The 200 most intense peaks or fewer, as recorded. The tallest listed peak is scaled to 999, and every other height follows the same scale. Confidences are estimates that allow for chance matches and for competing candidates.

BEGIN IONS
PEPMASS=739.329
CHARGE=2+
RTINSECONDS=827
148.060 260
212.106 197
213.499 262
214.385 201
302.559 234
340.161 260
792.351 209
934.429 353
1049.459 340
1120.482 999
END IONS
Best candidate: AGTGAADAASRENSAE
How sure: 90%
PTMs: none
Calculated monoisotopic mass: 1476.6441 Da
Matched intensity: 79%
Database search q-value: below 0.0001
From protein: Bifunctional protein GlmU (glmU, A0AAD3ZY69)
Residues: 461-476
Interpreted peaks:
| m/z | ion |
|---|---|
| 148.060 | y1 |
| 792.351 | y7 |
| 934.429 | y9 |
| 1049.459 | y10 |
| 1120.482 | y11 |
| 212.106 | b3-H2O |
| 340.161 | b5-H2O |

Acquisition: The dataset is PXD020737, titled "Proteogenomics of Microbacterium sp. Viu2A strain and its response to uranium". The sample material stems from Microbacterium sp. Sample details: strain: Viu2A. For digestion, trypsin was used. Measured on Q Exactive HF.